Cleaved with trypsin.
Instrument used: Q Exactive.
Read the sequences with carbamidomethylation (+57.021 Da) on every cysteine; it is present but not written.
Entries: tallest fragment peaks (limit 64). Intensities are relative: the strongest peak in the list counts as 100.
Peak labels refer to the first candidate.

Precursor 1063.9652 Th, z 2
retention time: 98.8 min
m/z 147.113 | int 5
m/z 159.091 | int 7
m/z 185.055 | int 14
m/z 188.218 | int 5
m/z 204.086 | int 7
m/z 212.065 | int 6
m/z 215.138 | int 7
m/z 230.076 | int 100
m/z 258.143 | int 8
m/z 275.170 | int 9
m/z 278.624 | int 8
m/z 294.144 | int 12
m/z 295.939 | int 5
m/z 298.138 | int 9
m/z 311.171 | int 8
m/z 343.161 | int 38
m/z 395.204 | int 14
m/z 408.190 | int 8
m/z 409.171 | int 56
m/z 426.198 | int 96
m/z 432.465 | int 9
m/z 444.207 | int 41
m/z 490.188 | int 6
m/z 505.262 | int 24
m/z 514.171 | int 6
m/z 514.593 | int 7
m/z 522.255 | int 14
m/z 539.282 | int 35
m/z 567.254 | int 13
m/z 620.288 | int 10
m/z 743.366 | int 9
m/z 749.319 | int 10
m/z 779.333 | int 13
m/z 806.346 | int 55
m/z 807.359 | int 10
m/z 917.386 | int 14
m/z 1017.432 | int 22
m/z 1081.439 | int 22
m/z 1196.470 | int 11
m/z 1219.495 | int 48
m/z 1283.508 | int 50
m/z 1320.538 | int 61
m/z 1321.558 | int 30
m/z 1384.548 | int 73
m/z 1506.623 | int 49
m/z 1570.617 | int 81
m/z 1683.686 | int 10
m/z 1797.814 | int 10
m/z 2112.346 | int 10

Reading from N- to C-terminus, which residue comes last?
K (lysine).

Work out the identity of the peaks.
y1+ +K: 147.113
y2+ +Q: 275.170
y4+ +TE: 505.262
y5+ +D: 620.288
y6+ +E: 749.319
y7+ +G: 806.346
y9+ +M[+15.9949]Q: 1081.439
y10+ +D: 1196.470
y11+ +S: 1283.508
y12+ +T: 1384.548
y13+ +W: 1570.617
y14+ +L: 1683.686
b2+ +DN: 230.076
b3+ +L: 343.161
b4+ +T: 444.207
b6+ +LW: 743.366
b11+: 1321.558
y2-NH3+: 258.143
y8-NH3+: 917.386
y11-CH4SO+: 1219.495
y13-CH4SO+: 1506.623
b2-H2O+: 212.065
b4-H2O+: 426.198
b5-H2O+: 539.282
int. LT: 215.138
int. WTSD: 490.188
Imm-W: 159.091

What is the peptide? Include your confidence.
DNLTLWTSDM[+15.9949]QGEDTEQK
Confidence: very strong